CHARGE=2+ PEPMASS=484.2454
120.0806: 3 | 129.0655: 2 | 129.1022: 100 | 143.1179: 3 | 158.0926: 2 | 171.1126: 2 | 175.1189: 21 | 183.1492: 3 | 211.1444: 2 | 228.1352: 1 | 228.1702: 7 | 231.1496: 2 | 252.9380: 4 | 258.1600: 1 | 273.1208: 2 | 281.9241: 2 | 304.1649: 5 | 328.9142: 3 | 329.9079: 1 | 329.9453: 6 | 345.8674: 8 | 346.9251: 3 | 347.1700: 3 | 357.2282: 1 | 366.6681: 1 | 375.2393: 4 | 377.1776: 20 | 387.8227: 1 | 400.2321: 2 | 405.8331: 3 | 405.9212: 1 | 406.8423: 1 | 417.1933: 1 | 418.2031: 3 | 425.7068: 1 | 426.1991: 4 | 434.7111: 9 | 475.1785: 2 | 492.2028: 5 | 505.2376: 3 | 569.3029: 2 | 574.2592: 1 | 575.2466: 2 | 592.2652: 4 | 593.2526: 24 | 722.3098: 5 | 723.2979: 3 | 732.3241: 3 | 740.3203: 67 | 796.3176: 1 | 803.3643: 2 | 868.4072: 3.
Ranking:
#1 VKFTDSDR | confident
Mods: none
Molecular formula: C41H66N12O15
Calculated monoisotopic mass: 966.4771 Da
Share of listed intensity explained: 51%
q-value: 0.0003
Neutral mass: 966.476 Da
Stretches of unproven order: S6-D7
Assignments:
120.0806: 3 [imm F] | 129.0655: 2 [none] | 129.1022: 100 [none] | 143.1179: 3 [none] | 158.0926: 2 [y1-17] | 171.1126: 2 [none] | 175.1189: 21 [y1] | 183.1492: 3 [none] | 211.1444: 2 [b2-17] | 228.1352: 1 [none] | 228.1702: 7 [b2] | 231.1496: 2 [none] | 252.9380: 4 [none] | 258.1600: 1 [none] | 273.1208: 2 [y2-17] | 281.9241: 2 [none] | 304.1649: 5 [none] | 328.9142: 3 [none] | 329.9079: 1 [none] | 329.9453: 6 [none] | 345.8674: 8 [none] | 346.9251: 3 [none] | 347.1700: 3 [none] | 357.2282: 1 [b3-18] | 366.6681: 1 [none] | 375.2393: 4 [b3] | 377.1776: 20 [y3] | 387.8227: 1 [none] | 400.2321: 2 [none] | 405.8331: 3 [none] | 405.9212: 1 [none] | 406.8423: 1 [none] | 417.1933: 1 [none] | 418.2031: 3 [none] | 425.7068: 1 [y7-18^2+] | 426.1991: 4 [y7-17^2+] | 434.7111: 9 [y7^2+] | 475.1785: 2 [y4-17] | 492.2028: 5 [y4] | 505.2376: 3 [none] | 569.3029: 2 [none] | 574.2592: 1 [none] | 575.2466: 2 [y5-18] | 592.2652: 4 [none] | 593.2526: 24 [y5] | 722.3098: 5 [y6-18] | 723.2979: 3 [y6-17] | 732.3241: 3 [none] | 740.3203: 67 [y6] | 796.3176: 1 [none] | 803.3643: 2 [none] | 868.4072: 3 [y7].

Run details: Sample origin: Arabidopsis thaliana. The protein sample was treated with trypsin for digestion. The instrument in this experiment was Q Exactive; ions were fragmented by HCD.